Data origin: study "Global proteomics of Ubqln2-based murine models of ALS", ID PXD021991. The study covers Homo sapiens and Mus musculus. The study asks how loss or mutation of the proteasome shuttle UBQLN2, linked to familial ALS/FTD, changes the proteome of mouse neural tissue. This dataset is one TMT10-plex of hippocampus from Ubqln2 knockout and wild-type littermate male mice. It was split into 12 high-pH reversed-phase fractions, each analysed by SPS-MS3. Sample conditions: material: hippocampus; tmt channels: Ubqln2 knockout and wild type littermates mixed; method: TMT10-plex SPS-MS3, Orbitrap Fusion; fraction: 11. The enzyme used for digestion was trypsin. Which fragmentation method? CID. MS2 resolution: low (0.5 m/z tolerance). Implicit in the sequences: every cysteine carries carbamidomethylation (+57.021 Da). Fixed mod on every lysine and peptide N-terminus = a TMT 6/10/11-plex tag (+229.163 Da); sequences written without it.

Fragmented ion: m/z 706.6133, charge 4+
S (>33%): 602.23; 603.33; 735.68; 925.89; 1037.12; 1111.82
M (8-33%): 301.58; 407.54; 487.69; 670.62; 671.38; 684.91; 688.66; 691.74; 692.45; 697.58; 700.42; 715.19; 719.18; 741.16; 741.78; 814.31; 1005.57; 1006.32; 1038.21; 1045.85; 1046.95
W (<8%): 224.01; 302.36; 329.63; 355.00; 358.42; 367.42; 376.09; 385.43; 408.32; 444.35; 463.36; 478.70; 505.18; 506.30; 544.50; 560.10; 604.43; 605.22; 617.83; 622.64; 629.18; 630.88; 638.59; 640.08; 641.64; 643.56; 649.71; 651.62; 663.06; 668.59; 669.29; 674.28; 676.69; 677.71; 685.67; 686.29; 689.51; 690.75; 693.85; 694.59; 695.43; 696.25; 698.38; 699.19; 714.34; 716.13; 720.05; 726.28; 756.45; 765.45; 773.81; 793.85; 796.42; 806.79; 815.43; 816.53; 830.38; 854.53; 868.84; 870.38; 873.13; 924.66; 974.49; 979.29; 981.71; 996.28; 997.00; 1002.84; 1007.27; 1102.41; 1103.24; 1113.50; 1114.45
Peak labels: {"301.58": "y3 2+", "376.09": "y1", "487.69": "y7 2+", "505.18": "y2", "602.23": "y3", "603.33": "y3 13C", "670.62": "y17 3+", "692.45": "b13 2+", "715.19": "b6", "716.13": "b6 13C", "814.31": "b7", "815.43": "b7 13C", "925.89": "b17 2+", "974.49": "y7", "1005.57": "y17 2+", "1037.12": "b20-H2O 2+", "1045.85": "b20 2+ or y18-H2O 2+", "1111.82": "b21 2+"}
Rank 1: EAGGNGVPGSSQLHSELPGSMPEK 0.99
Formula: C114[13C]8H197N31[15N]2O41S
Calculated mass: 2822.4275 Da
Intensity explained: 48%
Backbone bonds with an ion: 7 of 23
Source protein: Reticulon-3 (Rtn3, Q9ES97)
Species: Mus musculus
Stretches of unproven order: E1-G6, P8-L13, H14-L17, P18-M21